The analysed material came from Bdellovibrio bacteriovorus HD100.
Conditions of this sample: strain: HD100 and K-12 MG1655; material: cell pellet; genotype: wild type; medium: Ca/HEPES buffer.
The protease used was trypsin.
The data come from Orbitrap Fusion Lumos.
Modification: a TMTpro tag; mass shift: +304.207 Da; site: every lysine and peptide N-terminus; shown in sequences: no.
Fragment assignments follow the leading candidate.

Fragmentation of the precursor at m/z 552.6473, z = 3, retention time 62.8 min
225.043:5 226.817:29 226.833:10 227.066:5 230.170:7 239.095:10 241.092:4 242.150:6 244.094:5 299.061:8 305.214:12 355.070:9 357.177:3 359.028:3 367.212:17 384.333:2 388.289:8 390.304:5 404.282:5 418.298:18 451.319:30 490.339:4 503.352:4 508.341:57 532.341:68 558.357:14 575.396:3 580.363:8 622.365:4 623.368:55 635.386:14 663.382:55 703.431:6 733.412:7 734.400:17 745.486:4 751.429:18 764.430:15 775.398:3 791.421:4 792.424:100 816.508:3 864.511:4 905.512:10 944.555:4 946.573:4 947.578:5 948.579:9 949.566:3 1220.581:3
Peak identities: y1 (451.319), y2 (508.341), y3 (623.368), y4 (751.429), y5 (864.511), b1 (418.298), b2 (532.341), b3 (663.382), b4 (792.424), b5 (905.512), y4-H2O (733.412), y4-NH3 (734.400), y4-H2O^2 (367.212), b4-NH3 (775.398), a1 (390.304), a3 (635.386), a4 (764.430), internal-IQ (242.150), internal-QD (244.094), internal-IQD (357.177), whole tag (305.214)
Possible sequences: {"LNMEIQDGK": "very high"}
Precursor error: -0.5 ppm
Matched intensity: 74%
Backbone bonds with an ion: 8 of 8
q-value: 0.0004
Source protein: N-methylhydantoinase B (hyuB, Q6MP11)
Neutral mass: 1654.920 Da